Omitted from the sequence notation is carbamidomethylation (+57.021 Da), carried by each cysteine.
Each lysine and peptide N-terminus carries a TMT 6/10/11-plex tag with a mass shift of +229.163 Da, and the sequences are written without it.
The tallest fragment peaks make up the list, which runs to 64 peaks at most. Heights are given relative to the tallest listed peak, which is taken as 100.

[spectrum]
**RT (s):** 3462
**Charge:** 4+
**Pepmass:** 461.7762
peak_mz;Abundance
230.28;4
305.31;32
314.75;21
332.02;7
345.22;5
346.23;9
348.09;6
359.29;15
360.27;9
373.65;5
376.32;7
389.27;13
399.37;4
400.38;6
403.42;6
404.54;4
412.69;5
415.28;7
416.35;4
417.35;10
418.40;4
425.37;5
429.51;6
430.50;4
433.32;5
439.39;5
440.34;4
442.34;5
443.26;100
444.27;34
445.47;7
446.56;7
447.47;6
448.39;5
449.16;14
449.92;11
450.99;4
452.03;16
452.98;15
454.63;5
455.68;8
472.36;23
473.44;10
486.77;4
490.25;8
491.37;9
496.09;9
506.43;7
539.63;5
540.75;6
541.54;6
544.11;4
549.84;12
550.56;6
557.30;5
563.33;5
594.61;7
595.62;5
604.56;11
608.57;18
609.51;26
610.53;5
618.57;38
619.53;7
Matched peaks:
  359.29 y(3)
  472.36 y(4)
  609.51 y(5)
  305.31 y(5)^2
  417.35 y(7)^2
  549.84 b(9)^2
  618.57 b(10)^2
  473.44 y(4)+i
  610.53 y(5)+i
Suggested sequence: RVAGGEVLSHHIIAR (prob. 99%)
Modifications: only the fixed ones
Elemental formula: C78[13C]4H139N26[15N]O21
Calculated mass: 1843.0743 Da
Matched intensity: 25%
Organism: Synechococcus elongatus
Order taken from the database: R1-L8, I13-R15

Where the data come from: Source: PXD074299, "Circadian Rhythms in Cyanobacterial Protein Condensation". The biological source of the sample is Synechococcus elongatus PCC 7942 = FACHB-805. Protease used: trypsin. MS2 spectra: CID, acquired on Orbitrap Fusion Lumos. MS2 resolution: low (0.5 m/z tolerance).